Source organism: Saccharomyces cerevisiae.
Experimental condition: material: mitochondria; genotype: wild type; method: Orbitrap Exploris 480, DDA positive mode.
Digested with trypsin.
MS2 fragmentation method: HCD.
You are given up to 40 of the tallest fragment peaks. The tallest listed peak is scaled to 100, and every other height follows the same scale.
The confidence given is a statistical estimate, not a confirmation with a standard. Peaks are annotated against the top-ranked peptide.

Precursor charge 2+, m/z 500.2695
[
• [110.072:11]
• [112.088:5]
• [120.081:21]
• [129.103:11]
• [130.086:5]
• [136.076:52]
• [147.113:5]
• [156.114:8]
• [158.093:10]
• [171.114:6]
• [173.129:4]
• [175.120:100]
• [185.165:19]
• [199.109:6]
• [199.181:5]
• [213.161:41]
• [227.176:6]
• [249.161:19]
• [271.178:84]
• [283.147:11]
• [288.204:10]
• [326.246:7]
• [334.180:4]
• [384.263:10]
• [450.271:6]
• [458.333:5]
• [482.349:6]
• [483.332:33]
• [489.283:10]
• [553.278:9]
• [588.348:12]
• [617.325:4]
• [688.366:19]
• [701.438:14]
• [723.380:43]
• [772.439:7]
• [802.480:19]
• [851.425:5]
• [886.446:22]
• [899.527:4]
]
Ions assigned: immonium R-NH3 (112.088) | immonium Y (136.076) | y1-NH3+ (158.093) | y1+ (175.120) | a2+ (249.161) | b3+ (334.180) | y4+ (553.278) | y6+ (723.380) | y7+ (886.446)
Plausible peptides:
1) IYGINYTR	high, 99%
Theoretical neutral mass: 998.5185 Da
Precursor error: +5.9 ppm
Matched intensity: 39%
Cleavages seen: 5 of 7
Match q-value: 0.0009
Neutral mass: 998.524 Da
Residues whose order the peaks leave open: N5-T7
Another precursor seems to contribute: VPTLVINSR, charge 2, m/z 499.81; its peaks: y4+ (489.283) | y5+ (588.348) | y6+ (701.438) | y7+ (802.480)